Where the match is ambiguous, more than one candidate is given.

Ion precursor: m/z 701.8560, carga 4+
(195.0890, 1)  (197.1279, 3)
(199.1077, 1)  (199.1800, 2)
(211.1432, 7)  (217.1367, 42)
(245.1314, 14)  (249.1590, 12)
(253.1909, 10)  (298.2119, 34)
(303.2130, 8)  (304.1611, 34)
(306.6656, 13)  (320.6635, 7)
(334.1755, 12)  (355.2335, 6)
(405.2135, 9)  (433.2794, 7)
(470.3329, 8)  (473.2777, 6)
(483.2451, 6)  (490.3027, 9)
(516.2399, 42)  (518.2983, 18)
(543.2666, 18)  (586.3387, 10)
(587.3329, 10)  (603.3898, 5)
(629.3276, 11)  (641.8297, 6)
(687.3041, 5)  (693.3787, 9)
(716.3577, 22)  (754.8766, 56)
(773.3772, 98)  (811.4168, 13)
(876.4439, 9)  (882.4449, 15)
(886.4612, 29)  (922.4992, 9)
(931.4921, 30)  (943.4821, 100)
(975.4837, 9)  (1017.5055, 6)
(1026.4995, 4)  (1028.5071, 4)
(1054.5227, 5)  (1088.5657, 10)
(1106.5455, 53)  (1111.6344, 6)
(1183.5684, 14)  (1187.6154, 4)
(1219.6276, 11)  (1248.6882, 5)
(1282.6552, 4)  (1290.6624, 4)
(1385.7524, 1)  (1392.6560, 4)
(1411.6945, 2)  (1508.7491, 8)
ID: AREWPLETAELPEGHLEDWLEKR
Match confidence: 99%
Chemical formula: C126H190N34O39; Error: +0.7 ppm; Explained intensity: 21%; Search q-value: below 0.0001; Protein's organism: Mus musculus; Precursor neutral mass: 2803.395 Da
Fragment assignments:
754.88,y12++
543.27,b4
882.44,b7
1183.57,b10
811.42,y13++
1088.57,y8
975.48,y7
303.21,y2
1508.75,y12
320.66,b5++
641.83,y10++
1017.51,y17-H2O++
483.25,b8-H2O++
1054.52,b9
1026.50,y17++
1282.66,y10
1411.69,y11
Likely also present: LALYGLGSIPDER [z=2] - b3 298.21, y2 304.16, y4 516.24, b5 518.30, y5 629.33, y6 716.36, y7 773.38, y8 886.46, y9 943.48, y10 1106.55, y11 1219.63, y12 1290.66

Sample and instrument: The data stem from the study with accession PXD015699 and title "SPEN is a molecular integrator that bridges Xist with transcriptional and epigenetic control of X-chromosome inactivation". The sample is from Mus musculus. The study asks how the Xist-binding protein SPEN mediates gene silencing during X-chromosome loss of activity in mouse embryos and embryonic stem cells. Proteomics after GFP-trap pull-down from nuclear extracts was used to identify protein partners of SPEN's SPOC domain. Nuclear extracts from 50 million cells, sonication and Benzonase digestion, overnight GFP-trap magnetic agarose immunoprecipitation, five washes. The sample: material: nuclear extract; extract: GFP-trap immunoprecipitate. Proteolytic enzyme: trypsin. These are HCD spectra acquired on Q Exactive HF-X.